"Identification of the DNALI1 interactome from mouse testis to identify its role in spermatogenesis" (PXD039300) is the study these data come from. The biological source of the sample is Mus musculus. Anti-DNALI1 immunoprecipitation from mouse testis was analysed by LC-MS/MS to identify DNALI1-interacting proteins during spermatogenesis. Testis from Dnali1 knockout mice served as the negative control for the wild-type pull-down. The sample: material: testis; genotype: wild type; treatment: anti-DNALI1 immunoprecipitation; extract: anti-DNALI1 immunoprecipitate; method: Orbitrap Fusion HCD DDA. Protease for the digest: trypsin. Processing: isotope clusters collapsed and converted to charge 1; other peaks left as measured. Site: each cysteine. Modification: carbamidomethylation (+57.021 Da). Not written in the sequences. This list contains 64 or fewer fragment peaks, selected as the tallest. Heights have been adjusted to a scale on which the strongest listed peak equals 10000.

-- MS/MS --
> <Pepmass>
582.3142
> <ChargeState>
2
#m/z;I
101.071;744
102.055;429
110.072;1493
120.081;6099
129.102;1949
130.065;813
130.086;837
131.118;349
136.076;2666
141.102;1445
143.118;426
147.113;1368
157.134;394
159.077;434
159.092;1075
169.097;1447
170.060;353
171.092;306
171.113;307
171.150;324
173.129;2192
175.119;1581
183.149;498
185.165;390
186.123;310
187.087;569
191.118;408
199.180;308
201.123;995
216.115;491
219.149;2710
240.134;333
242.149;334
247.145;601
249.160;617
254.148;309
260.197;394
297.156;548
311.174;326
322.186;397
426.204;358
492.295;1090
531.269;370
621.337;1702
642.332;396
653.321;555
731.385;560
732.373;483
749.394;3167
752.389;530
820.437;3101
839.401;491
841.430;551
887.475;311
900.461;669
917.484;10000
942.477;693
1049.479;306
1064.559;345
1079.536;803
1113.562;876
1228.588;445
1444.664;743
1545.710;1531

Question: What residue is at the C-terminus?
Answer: Arginine, R.

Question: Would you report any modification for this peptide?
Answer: Negative.

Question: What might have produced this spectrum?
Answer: VFPAQEAVFR
Confidence: 0.99

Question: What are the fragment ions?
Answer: 917.48 y8 | 120.08 imm(F) | 749.39 y6 | 820.44 y7 | 219.15 a2 | 621.34 y5 | 175.12 y1 | 169.10 internal PA | 141.10 internal PA-CO | 492.30 y4 | 101.07 imm(Q) | 900.46 y8-NH3 | 247.15 b2 | 731.39 y6-H2O | 297.16 internal PAQ | 732.37 y6-NH3 | 102.06 imm(E) | 143.12 internal AV-CO | 322.19 y2 | 1064.56 y9 | 311.17 y5++ | 171.11 internal AV

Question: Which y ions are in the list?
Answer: y1, y2, y4, y5, y6, y7, y8 and y9.

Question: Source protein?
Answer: Intercellular adhesion molecule 1 (Tcam1, Q99NB3), residues 243 to 252.

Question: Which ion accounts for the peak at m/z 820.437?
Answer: The signal at m/z 820.437 is annotated y7: the last 7 residues (AQEAVFR), charge 1+.

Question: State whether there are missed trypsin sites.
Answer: Missed sites: 0.